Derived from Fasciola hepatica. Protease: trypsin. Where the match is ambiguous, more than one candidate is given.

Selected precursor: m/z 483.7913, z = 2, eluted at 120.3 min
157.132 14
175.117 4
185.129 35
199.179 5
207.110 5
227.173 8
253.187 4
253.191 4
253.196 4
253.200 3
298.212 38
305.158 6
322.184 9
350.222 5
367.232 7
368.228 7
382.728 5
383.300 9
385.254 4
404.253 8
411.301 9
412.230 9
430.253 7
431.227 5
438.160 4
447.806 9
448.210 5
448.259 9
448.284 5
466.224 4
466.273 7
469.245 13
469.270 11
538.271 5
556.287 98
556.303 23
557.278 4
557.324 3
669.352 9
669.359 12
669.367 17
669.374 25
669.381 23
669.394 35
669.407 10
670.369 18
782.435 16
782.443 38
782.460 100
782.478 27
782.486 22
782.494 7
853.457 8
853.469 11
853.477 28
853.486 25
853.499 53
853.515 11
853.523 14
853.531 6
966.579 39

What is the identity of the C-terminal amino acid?
The residue is arginine (R).

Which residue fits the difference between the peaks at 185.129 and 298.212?
The distance between the peaks is 113.083, which fits the residue mass of leucine or isoleucine (L/I), 113.084.

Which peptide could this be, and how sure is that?
IALLSFFR (confident, 99%)

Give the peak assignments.
* 157.132 = a2
* 175.117 = y1
* 185.129 = b2
* 298.212 = b3
* 305.158 = y2-NH3
* 322.184 = y2
* 382.728 = y6-H2O²⁺
* 383.300 = a4
* 411.301 = b4
* 538.271 = y4-H2O
* 556.287 = y4
* 669.374 = y5
* 782.460 = y6
* 853.499 = y7
* 966.579 = prec

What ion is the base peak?
m/z 782.460 is y6: the last 6 residues (LLSFFR), charge 1+.